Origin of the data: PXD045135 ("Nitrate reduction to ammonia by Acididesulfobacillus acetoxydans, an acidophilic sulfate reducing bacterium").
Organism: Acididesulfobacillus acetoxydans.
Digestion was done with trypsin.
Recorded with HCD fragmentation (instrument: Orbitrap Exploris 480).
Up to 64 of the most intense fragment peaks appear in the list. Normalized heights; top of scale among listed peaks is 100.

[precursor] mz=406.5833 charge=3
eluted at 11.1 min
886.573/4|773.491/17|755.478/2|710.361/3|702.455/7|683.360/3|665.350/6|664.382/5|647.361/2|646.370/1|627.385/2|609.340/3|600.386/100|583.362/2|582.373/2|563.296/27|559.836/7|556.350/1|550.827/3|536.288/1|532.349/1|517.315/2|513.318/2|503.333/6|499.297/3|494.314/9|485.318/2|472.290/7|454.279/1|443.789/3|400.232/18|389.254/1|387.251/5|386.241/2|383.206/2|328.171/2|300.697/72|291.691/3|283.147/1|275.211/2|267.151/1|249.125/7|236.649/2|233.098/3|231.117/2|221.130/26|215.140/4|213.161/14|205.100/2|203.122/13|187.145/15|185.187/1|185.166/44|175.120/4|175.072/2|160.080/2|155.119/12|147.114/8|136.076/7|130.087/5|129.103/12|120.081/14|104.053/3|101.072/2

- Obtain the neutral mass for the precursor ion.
  1216.728 Da, from (m/z − 1.00728) × 3.

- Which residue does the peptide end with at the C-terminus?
  It is lysine (K).

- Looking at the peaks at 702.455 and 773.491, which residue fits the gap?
  A residue mass of 71.037, that of alanine (A), matches the observed gap of 71.036.

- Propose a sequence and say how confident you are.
  VMTIAGLKEKK, probability 99%

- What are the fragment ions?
  y1+ = 147.11; y2+ = 275.21; y4+ = 532.35; y6+ = 702.46; y7+ = 773.49; y7++ = 387.25; y8+ = 886.57; y8++ = 443.79; y9++ = 494.31; y10++ = 559.84; b2+ = 231.12; y1-H2O+ = 129.10; y1-NH3+ = 130.09; y3-H2O+ = 386.24; y7-H2O+ = 755.48; y10-H2O++ = 550.83; a2+ = 203.12; imm. M = 104.05

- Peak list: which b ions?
  b2.

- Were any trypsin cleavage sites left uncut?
  It contains 2, located after K8 and K10.

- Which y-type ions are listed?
  y1, y2, y4, y6, y7, y8, y9 and y10.

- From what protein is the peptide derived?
  3-methyl-2-oxobutanoate hydroxymethyltransferase (panB, A0A8S0VW86), residues 13 to 23.